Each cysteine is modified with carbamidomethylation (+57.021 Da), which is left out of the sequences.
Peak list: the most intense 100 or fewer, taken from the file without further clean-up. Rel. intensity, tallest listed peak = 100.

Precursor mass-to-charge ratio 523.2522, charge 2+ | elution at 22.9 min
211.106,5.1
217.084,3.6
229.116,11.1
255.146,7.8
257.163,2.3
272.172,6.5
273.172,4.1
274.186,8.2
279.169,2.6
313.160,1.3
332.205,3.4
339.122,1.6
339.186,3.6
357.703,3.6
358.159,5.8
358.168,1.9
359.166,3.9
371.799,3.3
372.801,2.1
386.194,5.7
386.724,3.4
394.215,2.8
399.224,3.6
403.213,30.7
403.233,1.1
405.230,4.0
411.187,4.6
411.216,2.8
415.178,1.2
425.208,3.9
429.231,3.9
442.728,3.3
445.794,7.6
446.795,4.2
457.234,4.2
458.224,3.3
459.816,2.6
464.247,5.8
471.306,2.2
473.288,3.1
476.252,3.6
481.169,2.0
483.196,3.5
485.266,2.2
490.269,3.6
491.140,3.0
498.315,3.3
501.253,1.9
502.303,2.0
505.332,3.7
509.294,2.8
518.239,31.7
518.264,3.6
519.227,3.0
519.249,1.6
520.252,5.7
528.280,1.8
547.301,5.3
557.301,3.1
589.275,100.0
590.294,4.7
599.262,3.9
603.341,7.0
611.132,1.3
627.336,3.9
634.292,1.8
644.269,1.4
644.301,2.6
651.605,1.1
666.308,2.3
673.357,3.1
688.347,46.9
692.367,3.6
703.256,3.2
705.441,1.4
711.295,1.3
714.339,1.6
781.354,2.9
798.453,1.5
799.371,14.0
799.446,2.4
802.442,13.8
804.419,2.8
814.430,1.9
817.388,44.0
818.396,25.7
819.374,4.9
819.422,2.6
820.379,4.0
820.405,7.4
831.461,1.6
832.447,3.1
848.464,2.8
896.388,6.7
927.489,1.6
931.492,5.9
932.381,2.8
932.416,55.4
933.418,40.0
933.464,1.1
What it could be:
1) LDEVADMPR (confidence 99%)
Modified residues: none; Precursor mass error: -1.1 ppm; Protein: NtrX, nitrogen regulation protein NtrX (ntrX, Q57D23); Position in protein: 236-244; Species: Brucella abortus; Observed mass: 1044.490 Da; Specificity: one end was not made by the enzyme; Residues the ladder does not order: P8-R9
Fragment matches: 272.172 = y_2+, 403.213 = y_3+, 518.239 = y_4+, 589.275 = y_5+, 688.347 = y_6+, 817.388 = y_7+, 932.416 = y_8+, 229.116 = b_2+, 358.159 = b_3+, 457.234 = b_4+, 255.146 = y_2-NH3+, 799.371 = y_7-H2O+, 211.106 = b_2-H2O+, 818.396 = y_7+ M+1, 933.418 = y_8+ M+1

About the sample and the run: The material is from Brucella abortus. Sample details: material: cell lysate; extract: Strep-tag affinity pull-down of MpcA (MagStrep XT beads). Enzymatic digestion was performed using trypsin. The instrument in this experiment was timsTOF Pro.